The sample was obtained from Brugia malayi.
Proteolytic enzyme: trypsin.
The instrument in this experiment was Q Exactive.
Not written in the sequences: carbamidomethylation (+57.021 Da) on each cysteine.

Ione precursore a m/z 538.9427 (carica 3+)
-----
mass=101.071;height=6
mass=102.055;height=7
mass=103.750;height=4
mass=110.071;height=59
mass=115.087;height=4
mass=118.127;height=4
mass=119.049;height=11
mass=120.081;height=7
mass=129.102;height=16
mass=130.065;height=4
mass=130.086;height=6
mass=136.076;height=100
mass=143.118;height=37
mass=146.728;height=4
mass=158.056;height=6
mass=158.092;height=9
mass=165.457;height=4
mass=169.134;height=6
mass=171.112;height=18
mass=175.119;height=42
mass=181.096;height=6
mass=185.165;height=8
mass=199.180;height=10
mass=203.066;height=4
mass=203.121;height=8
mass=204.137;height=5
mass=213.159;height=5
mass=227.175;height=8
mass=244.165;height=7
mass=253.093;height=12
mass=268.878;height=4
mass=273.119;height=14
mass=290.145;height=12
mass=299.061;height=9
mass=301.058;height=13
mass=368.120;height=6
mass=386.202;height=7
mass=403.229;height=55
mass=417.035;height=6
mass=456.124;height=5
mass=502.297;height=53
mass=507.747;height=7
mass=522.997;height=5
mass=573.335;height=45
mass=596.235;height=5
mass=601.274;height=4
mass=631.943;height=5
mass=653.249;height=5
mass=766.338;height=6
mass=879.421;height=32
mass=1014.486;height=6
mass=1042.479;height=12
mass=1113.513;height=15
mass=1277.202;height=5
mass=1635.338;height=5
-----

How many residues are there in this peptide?
It contains 14 residues.

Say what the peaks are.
{"y1": 175.119, "y2": 290.145, "y3": 403.229, "y4": 502.297, "y5": 573.335, "b2": 227.175, "b8": 879.421, "b9": 1042.479, "b10": 1113.513, "y1-NH3": 158.092, "y2-NH3": 273.119, "y3-NH3": 386.202, "a2": 199.180, "a9": 1014.486, "internal AV-CO": 143.118, "internal AV": 171.112, "internal VI-CO": 185.165, "internal VI": 213.159, "internal HD": 253.093, "internal HDD": 368.120, "immonium H": 110.071, "immonium Y": 136.076}

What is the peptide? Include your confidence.
LLLHDDDGYAVIDR 99%

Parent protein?
Bm1715 (Bm1715, A0A1I9GCK0), residues 201 to 214 (not unique: other genes encoding it, 2).

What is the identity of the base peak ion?
It is immonium Y at m/z 136.076: the immonium ion of tyrosine.

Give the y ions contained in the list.
y1, y2, y3, y4 and y5.